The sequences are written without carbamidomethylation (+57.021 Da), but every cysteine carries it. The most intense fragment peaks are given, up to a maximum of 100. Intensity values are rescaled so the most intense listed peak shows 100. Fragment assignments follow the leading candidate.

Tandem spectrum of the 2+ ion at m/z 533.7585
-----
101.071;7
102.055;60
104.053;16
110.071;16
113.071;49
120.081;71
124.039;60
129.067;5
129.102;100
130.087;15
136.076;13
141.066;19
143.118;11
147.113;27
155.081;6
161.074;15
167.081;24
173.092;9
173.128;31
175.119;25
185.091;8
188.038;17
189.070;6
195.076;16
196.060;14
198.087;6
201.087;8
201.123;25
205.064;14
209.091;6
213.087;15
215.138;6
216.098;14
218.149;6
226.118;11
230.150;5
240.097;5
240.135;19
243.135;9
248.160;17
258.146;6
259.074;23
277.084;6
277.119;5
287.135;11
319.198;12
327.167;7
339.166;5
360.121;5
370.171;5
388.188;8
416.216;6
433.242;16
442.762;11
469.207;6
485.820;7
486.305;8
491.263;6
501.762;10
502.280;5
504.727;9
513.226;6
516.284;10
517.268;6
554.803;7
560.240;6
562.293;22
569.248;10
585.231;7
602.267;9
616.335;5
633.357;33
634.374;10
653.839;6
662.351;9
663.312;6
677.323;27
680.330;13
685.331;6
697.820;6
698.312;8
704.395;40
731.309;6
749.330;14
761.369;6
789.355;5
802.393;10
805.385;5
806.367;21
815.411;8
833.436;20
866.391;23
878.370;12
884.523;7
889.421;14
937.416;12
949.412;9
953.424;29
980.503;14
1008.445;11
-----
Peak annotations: 147.11 = y1 +K, 680.33 = y6, 866.39 = y8 +GE, 953.42 = y9 +S, 201.12 = b2 +LS, 258.15 = b3 +G, 129.10 = y1-H2O, 130.09 = y1-NH3, 416.22 = y4-CH4SO, 802.39 = y8-CH4SO, 889.42 = y9-CH4SO, 240.14 = b3-H2O, 173.13 = a2, 230.15 = a3, 501.76 = p-CH4SO++, 102.06 = imm(E), 104.05 = imm(M)
Peptide candidates:
1. LSGESLM[Oxidation]GEK | very likely
Modified residues: oxidation on M7
Elemental formula: C43H75N11O18S
Theoretical neutral mass: 1065.5012 Da
Bonds covered: 5 of 9
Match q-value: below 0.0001
Probable co-eluting peptide: EM[Oxidation]TNKFEAVTNATK (3+, m/z 533.93): 248.16 = y2, 277.08 = b2, 319.20 = y3, 433.24 = y4, 633.36 = y6, 704.40 = y7, 833.44 = y8, 980.50 = y9

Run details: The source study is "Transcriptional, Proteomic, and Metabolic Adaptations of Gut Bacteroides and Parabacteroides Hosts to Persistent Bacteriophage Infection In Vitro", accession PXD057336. Cleaved with trypsin. These are HCD spectra acquired on Orbitrap Exploris 480.